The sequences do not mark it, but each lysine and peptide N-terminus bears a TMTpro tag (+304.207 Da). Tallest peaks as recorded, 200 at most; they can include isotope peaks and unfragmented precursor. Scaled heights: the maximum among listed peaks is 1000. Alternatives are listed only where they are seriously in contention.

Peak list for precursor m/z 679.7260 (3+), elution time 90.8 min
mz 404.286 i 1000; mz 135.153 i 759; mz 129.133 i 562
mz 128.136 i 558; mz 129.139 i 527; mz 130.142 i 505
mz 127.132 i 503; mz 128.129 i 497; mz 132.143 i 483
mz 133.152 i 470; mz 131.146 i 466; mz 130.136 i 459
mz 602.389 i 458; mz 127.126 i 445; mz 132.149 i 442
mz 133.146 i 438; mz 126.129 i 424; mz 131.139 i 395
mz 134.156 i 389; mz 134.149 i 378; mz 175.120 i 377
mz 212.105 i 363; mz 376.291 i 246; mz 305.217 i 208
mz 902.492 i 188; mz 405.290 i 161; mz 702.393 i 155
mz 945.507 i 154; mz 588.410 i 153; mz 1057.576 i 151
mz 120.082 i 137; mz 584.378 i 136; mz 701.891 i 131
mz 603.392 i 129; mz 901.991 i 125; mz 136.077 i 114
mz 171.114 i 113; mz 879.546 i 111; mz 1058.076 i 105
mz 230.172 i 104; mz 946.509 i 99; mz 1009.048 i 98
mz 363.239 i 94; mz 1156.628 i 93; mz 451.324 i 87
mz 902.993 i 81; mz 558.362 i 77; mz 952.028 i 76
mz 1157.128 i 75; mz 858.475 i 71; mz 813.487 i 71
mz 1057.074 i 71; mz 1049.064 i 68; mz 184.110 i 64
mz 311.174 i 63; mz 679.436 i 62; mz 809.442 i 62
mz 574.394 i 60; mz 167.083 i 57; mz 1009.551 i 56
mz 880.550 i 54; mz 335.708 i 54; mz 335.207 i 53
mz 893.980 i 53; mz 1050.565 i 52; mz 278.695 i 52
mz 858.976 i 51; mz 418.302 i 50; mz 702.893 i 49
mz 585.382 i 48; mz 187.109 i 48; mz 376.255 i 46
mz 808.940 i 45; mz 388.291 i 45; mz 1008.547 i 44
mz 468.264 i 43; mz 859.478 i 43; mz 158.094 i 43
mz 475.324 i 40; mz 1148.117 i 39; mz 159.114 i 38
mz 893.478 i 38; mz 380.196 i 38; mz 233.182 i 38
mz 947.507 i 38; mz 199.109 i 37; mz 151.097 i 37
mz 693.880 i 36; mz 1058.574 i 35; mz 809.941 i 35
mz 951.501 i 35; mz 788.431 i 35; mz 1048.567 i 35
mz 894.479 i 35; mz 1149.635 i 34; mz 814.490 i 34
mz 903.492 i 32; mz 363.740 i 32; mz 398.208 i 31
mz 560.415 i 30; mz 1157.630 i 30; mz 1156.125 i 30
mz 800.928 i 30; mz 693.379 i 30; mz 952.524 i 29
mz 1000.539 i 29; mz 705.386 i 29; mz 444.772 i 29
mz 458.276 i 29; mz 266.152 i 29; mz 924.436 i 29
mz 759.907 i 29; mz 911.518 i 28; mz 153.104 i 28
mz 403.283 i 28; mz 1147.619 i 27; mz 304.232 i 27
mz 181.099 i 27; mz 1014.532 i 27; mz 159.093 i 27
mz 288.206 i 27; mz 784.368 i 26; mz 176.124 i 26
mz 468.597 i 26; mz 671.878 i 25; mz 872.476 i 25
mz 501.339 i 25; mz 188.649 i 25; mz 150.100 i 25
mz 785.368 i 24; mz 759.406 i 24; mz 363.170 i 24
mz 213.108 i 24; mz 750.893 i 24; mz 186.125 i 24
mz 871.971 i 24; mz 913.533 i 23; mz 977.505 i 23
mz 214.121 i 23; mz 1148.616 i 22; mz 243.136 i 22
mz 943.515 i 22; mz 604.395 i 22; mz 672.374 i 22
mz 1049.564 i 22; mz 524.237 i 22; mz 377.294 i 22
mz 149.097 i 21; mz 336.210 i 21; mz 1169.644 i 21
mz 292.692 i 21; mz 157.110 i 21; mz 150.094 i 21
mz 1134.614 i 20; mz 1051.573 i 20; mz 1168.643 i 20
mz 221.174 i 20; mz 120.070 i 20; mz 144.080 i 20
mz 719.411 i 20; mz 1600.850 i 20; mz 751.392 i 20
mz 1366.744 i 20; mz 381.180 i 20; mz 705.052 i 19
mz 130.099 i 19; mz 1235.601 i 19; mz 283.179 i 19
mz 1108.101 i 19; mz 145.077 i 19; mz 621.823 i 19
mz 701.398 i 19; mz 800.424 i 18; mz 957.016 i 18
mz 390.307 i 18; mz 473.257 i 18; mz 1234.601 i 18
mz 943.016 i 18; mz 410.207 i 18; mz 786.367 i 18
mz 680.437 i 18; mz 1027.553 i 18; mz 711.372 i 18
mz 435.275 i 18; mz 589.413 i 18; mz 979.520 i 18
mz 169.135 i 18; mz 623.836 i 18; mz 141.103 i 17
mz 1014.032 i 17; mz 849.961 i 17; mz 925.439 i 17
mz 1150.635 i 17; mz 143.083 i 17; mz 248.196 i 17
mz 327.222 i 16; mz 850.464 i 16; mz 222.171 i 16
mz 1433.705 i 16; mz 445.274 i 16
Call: LGLHYVVYSGLENIR - 99%
Elemental formula: C88[13C]7H150N22[15N]2O25
Calculated monoisotopic mass: 2036.1380 Da
Mass error: +8.9 ppm
Share of listed intensity explained: 54%
Bonds covered: 12 of 14
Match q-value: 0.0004
Matched peaks: 126.13 is reporter | 127.13 is reporter | 127.13 is reporter | 128.13 is reporter | 128.14 is reporter | 129.13 is reporter | 129.14 is reporter | 130.14 is reporter | 130.14 is reporter | 131.14 is reporter | 131.15 is reporter | 132.14 is reporter | 132.15 is reporter | 133.15 is reporter | 133.15 is reporter | 134.15 is reporter | 134.16 is reporter | 135.15 is reporter | 136.08 is imm Y | 157.11 is y_1-H2O | 158.09 is y_1-NH3 | 175.12 is y_1 | 176.12 is y_1 13C | 266.15 is y_4 2+ | 288.21 is y_2 | 305.22 is cleaved tag | 363.24 is b_4 2+ | 363.74 is b_4 2+ 13C | 390.31 is a_1 | 418.30 is b_1 | 444.77 is b_5 2+ | 445.27 is b_5 2+ 13C | 475.32 is b_2 | 560.42 is a_3 | 588.41 is b_3 | 589.41 is b_3 13C | 701.40 is y_6 | 788.43 is y_7 | 951.50 is y_8 | 1050.57 is y_9 | 1051.57 is y_9 13C | 1149.64 is y_10 | 1150.64 is y_10 13C

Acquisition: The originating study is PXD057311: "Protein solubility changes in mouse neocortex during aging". The material is from Mus musculus. Recorded for this sample: run type: fraction series; material: neocortex; fraction: basic pH fraction 30. Protease: trypsin. Measured on Orbitrap Exploris 480 (HCD).